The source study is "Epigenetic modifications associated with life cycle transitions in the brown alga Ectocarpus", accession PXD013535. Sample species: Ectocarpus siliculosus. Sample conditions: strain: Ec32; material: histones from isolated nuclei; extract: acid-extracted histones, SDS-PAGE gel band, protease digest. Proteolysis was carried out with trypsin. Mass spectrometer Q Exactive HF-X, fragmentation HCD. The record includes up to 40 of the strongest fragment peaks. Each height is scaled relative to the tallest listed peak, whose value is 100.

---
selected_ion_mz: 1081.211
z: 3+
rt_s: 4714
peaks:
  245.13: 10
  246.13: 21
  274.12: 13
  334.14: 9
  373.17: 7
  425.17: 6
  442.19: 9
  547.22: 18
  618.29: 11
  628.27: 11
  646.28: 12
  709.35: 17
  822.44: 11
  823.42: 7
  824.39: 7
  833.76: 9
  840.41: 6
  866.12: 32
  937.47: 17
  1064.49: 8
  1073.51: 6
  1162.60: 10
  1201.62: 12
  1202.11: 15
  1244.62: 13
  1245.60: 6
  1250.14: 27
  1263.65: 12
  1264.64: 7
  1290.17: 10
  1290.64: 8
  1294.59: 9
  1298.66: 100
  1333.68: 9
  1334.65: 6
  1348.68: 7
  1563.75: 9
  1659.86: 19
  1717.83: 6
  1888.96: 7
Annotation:
  709.35 y_7+
  822.44 y_8+
  937.47 y_9+
  1162.60 y_11+
  1263.65 y_12+
  1659.86 y_16+
  1201.62 y_22++
  1250.14 y_23++
  1298.66 y_24++
  274.12 b_2+
  547.22 b_5+
  646.28 b_6+
  1290.17 y_24-NH3++
  628.27 b_6-H2O+
  246.13 a_2+
  618.29 a_6+
  373.17 int(VGTD)
Ranked matches:
  C(pam)VGTDVPPPQEFQLPLADTPKDLPSYSGAK (toss-up)